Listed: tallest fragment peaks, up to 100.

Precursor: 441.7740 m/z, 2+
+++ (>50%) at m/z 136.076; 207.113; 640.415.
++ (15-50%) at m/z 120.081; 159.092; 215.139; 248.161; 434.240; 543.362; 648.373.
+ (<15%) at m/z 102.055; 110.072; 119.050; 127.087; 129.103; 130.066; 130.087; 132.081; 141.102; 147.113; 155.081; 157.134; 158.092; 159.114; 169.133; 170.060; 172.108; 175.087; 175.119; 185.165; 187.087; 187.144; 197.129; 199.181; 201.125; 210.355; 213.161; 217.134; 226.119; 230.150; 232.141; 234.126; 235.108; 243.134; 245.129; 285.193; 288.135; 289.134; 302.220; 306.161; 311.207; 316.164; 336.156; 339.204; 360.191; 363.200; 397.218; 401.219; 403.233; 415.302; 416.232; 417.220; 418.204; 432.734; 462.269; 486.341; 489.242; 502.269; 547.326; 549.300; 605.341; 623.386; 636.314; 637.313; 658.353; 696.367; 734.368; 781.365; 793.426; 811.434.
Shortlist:
  IEPGAIIR[Methyl]	0.50
  none of these	0.50
Neutral mass: 881.533 Da
Annotated peaks:
mz,ion
302.22,y2
415.30,y3
486.34,y4
543.36,y5
640.42,y6
243.13,b2
172.11,y1-NH3
285.19,y2-NH3
623.39,y6-NH3
215.14,a2
102.06,immonium E

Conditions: The specimen is from Bacillus subtilis subsp. subtilis str. 168. Conditions of this sample: strain: 168. The sample was digested using trypsin. Measured on Q Exactive.